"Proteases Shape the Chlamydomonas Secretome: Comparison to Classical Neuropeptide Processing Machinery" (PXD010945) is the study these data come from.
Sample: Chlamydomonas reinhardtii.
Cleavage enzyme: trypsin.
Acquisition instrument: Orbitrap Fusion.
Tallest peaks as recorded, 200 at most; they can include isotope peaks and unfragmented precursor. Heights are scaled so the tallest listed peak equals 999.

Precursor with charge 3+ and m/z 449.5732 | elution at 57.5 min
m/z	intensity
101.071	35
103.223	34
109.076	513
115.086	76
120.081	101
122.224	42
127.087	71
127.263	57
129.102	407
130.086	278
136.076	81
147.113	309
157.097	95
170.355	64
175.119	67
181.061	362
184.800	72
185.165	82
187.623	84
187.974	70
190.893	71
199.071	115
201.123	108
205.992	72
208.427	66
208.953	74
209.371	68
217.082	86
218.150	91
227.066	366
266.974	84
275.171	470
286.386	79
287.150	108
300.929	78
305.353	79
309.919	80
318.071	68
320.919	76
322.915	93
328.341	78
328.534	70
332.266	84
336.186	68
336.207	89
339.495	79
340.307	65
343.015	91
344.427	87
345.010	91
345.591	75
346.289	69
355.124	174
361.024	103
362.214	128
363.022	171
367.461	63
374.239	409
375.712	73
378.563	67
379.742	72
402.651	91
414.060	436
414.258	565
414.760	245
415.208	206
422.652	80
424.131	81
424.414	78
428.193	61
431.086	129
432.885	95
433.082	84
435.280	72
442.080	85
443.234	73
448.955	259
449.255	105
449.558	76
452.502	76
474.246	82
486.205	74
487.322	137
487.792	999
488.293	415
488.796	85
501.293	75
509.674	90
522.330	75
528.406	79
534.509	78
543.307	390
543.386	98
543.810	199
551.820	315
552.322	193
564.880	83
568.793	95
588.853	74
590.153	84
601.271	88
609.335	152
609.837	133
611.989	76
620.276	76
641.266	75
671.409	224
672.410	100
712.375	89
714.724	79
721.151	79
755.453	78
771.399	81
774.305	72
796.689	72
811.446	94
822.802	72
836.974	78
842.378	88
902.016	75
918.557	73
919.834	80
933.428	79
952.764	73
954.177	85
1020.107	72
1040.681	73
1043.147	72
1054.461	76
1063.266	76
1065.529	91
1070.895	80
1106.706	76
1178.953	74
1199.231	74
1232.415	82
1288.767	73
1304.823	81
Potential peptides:
  EDQFRPSLVGAK 0.99
Mods: none
Chemical formula: C59H95N17O19
Theoretical neutral mass: 1345.6990 Da
Error: -0.9 ppm
Intensity explained: 42%
Backbone bonds with an ion: 10 of 11
Protein match: Uncharacterized protein (CHLRE_07g332300v5, A0A2K3DJX6)
Taxon: Chlamydomonas reinhardtii
Peak labels: y1 (147.113), y2 (218.150), y3 (275.171), y4 (374.239), y4++ (187.623), y5 (487.322), y7 (671.409), y7++ (336.207), y8++ (414.258), y9++ (487.792), y10++ (551.820), y11++ (609.335), y1-H2O (129.102), y1-NH3 (130.086), y2-NH3 (201.123), y10-NH3++ (543.307), b2-H2O (227.066), b3-H2O (355.124), b7-H2O (842.378), a2 (217.082), Imm-Q (101.071), Imm-F (120.081), y8++ iso1 (414.760), y9++ iso1 (488.293), y9++ iso2 (488.796), y10-NH3++ iso1 (543.810), y10++ iso1 (552.322), y11++ iso1 (609.837), y7 iso1 (672.410)